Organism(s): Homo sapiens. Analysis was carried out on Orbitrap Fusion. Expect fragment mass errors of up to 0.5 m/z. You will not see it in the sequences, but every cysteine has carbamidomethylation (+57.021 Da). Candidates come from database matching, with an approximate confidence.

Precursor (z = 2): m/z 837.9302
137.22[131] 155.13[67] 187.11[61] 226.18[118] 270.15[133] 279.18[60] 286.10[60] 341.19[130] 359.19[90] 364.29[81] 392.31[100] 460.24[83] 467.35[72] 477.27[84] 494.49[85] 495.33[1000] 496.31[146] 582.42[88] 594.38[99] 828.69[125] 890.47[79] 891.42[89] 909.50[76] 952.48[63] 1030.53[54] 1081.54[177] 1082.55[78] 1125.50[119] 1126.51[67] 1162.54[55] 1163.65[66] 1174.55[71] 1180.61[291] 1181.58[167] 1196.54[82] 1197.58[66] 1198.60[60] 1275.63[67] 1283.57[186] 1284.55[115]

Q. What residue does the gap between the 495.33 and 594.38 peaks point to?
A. Delta = 99.05; match: valine (V) (residue mass 99.07).

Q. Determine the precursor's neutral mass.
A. It comes to 1673.846 Da, via (m/z − 1.00728) × 2.

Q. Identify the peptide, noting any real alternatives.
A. K[Label:13C(6)15N(2)]AALSASEGEEVPQDK[Label:13C(6)15N(2)] [99%]

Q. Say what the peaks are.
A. 137.22 = y1-H2O, 155.13 = y1, 270.15 = y2, 279.18 = b3, 364.29 = a4, 392.31 = b4, 477.27 = y4-H2O, 495.33 = y4, 496.31 = y4 iso1, 594.38 = y5, 891.42 = y8-H2O, 909.50 = y8, 952.48 = b10, 1081.54 = b11, 1082.55 = b11 iso1, 1125.50 = y10, 1126.51 = y10 iso1, 1162.54 = b12-H2O, 1163.65 = b12-NH3, 1180.61 = b12, 1181.58 = b12 iso1, 1196.54 = y11, 1197.58 = y11 iso1, 1283.57 = y12, 1284.55 = y12 iso1

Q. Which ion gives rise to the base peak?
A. Assignment for m/z 495.33: y4, i.e. the last 4 residues (PQDK), charge 1+.

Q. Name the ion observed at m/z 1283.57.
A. Assignment for m/z 1283.57: y12, i.e. the last 12 residues (SASEGEEVPQDK), charge 1+.

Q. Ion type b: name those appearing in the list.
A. b3, b4, b10, b11 and b12.

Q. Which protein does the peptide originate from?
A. Apoptosis-inducing factor 1, mitochondrial (AIFM1, O95831), residues 112 to 127.